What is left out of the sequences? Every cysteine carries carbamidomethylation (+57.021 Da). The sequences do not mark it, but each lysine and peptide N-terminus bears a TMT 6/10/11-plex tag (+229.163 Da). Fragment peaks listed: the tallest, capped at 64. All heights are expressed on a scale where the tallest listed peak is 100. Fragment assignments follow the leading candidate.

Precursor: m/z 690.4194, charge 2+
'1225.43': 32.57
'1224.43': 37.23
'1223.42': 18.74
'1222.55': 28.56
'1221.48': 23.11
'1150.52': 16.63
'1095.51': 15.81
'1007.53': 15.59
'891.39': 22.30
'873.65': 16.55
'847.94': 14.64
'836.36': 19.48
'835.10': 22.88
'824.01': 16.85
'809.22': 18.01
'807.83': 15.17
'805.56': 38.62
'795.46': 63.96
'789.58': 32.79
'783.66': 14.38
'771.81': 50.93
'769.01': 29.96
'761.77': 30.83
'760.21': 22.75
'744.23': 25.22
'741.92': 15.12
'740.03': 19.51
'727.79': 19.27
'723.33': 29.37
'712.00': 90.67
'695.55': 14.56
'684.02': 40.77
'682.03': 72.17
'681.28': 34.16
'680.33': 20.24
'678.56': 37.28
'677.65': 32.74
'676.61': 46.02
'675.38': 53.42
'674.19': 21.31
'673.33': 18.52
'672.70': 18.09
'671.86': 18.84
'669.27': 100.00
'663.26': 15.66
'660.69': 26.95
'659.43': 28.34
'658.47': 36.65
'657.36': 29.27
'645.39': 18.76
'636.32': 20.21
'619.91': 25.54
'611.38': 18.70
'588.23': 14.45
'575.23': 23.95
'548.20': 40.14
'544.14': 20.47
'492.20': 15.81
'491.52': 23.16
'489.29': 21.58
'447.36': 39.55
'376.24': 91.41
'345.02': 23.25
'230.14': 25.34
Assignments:
376.24,y1+ +K
489.29,y2+ +L
636.32,y3+ +M(ox)
723.33,y4+ +S
836.36,y5+ +I
544.14,b3+ +NSL
657.36,b4+ +I
744.23,b5+ +S
891.39,b6+ +M(ox)
681.28,precursor-H2O++
First choice: NSLISM(ox)LK (0.85); else NSITVPYK (0.05)
Mods: oxidation on M6; Chemical formula: C55[13C]8H112N12[15N]2O17S; Calculated mass: 1378.8260 Da; Mass error: -1.2 ppm; Share of listed intensity explained: 16%; Backbone bonds with an ion: 5 of 7; Protein match: P2Y purinoceptor 12 (P2RY12, Q9H244); Residues: 307-314

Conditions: The study's record names Homo sapiens and Mus musculus. The study asks how loss or mutation of the proteasome shuttle UBQLN2, linked to familial ALS/FTD, changes the proteome of mouse neural tissue. This dataset is one TMT10-plex of hippocampus from Ubqln2 knockout and wild-type littermate male mice. It was split into 12 high-pH reversed-phase fractions, each analysed by SPS-MS3. Sample details: material: hippocampus; tmt channels: Ubqln2 knockout and wild type littermates mixed; method: TMT10-plex SPS-MS3, Orbitrap Fusion; fraction: 2. Digested with trypsin. The method of fragmentation was CID. Low-resolution MS/MS; allow 0.5 m/z on fragment masses.